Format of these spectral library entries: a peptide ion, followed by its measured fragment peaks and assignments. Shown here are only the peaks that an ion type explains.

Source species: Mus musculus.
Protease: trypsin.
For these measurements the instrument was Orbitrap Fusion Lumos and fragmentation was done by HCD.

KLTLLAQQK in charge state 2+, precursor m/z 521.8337
{129.102, 100.0} = y(1)-H2O
{147.113, 15.5} = y(1)
{242.186, 13.7} = b(2)
{258.144, 13.0} = y(2)-NH3
{474.267, 22.3} = y(4)
{512.828, 16.3} = precursor-H2O 2+
{513.326, 27.5} = precursor-NH3 2+
{587.352, 27.9} = y(5)
{700.433, 21.0} = y(6)
{801.482, 96.0} = y(7)
{914.566, 37.7} = y(8)
Posterior probability: 99%